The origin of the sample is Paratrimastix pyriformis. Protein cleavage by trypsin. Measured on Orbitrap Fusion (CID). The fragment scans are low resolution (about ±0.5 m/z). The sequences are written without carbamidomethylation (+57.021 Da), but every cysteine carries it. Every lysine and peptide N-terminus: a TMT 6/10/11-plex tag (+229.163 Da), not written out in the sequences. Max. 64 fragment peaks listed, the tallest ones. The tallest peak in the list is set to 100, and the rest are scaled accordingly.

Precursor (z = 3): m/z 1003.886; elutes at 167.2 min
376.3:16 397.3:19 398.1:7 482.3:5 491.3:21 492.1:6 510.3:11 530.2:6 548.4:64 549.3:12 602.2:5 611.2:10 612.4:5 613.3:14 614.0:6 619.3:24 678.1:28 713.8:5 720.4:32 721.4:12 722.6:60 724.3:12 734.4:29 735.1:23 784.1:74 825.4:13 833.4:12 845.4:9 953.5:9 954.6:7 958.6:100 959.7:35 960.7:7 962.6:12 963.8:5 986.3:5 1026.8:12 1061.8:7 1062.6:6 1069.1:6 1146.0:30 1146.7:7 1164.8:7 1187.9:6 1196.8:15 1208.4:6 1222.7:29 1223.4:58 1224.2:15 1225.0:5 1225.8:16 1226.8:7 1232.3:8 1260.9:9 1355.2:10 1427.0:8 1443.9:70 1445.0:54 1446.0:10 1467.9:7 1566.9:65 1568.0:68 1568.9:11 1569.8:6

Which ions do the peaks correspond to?
376.3 y1 +K, 491.3 y2 +D, 548.4 y3 +G, 619.3 y4 +A, 720.4 y5 +T, 833.4 y6 +I, 962.6 y7 +E, 1061.8 y8 +V, 1443.9 y12, 722.6 y12^2, 1026.8 y18^2, 845.4 b6, 958.6 b7 +I, 1225.8 b10 +PAV, 678.1 b11^2 +E, 1467.9 b12 +L, 734.4 b12^2, 1566.9 b13 +V, 784.1 b13^2, 1146.0 b20^2, 1222.7 b22-H2O^2, 492.1 y2 13C, 549.3 y3 13C, 721.4 y5 13C, 959.7 b7 13C, 1062.6 y8 13C, 1226.8 b10 13C, 1445.0 y12 13C, 1568.0 b13 13C

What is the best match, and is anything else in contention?
DGSLQDIPAVELVPGDIVEITAGDK (99%)

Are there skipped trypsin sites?
Missed sites: 0.

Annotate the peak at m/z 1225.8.
At m/z 1225.8: b10, corresponding to the first 10 residues (DGSLQDIPAV), charge 1+.

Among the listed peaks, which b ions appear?
b6, b7, b10, b11, b12, b13 and b20.